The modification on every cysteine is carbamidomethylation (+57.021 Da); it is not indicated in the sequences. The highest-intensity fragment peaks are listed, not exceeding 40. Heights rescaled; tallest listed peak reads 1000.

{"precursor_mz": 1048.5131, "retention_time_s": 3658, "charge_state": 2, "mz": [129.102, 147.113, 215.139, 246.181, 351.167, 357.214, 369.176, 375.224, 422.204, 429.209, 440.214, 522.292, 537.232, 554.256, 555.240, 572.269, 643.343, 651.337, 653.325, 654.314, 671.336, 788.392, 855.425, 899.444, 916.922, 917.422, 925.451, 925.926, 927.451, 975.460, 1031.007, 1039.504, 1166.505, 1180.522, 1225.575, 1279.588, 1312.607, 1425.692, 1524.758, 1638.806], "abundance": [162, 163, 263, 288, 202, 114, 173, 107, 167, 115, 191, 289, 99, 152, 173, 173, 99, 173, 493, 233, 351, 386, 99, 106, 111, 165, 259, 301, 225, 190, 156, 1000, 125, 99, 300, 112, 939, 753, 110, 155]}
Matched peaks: 1039.50 [y8], 1312.61 [y10], 1425.69 [y11], 653.33 [b7-H2O], 788.39 [y6], 671.34 [b7], 925.93 [b16 2+], 1225.58 [y9], 522.29 [y4], 246.18 [y2], 215.14 [a2], 925.45 [y7], 654.31 [b7-NH3], 927.45 [y16 2+], 440.21 [b5-H2O], 975.46 [b17 2+], 572.27 [b6], 555.24 [b6-NH3], 651.34 [y5], 369.18 [b4-H2O], 917.42 [b16-NH3 2+], 147.11 [y1], 129.10 [y1-H2O], 1638.81 [y13], 554.26 [b6-H2O], 357.21 [y3-H2O], 916.92 [b16-H2O 2+], 1524.76 [y12], 375.22 [y3], 643.34 [a7], 855.43 [y14 2+]
Ranked matches: {"ELGSANVISWNHHEFEVK": 0.99}
Modified residues: none | Chemical formula: C94H138N26O29 | Theoretical neutral mass: 2095.0123 Da | Organism: Homo sapiens | Precursor neutral mass: 2095.012 Da

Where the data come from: The sample was obtained from Homo sapiens. The sample: material: kidney tissue; method: LC-MS/MS, Q Exactive HF. Protease used: trypsin. Ions fragmented via HCD.